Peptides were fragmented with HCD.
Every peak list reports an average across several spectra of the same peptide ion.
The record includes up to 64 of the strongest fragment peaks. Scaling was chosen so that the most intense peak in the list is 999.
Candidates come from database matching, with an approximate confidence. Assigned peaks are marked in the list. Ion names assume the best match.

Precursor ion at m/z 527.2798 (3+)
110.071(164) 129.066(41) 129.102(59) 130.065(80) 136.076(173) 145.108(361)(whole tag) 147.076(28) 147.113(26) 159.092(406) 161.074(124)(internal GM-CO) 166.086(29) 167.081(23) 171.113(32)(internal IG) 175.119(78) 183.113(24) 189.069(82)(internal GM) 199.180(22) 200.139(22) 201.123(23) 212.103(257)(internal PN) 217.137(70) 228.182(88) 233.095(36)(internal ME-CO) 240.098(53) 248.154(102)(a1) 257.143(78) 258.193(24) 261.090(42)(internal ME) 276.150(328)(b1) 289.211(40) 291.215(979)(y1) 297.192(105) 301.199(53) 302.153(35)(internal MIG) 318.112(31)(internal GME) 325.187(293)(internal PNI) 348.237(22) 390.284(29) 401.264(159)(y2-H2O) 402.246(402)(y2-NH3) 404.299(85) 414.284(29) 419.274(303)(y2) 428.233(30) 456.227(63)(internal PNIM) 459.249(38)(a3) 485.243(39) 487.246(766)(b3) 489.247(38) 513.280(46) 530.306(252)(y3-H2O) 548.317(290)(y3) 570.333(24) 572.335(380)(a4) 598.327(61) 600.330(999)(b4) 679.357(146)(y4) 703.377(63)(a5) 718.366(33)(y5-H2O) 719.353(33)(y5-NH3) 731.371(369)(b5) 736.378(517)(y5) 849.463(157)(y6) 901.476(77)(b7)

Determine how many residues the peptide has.
11 residues long.

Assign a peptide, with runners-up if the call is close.
1) [+144.1021]-MPNIMIGMEQK[+144.1021], firm, 99%

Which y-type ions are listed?
y1, y2, y3, y4, y5 and y6.

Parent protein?
Actin-2 (ACT2, Q8ILW9), residues 40 to 50.

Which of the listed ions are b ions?
b1, b3, b4, b5 and b7.

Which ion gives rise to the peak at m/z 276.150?
Ion b1 is the peak at m/z 276.150: the first residue (M), charge 1+.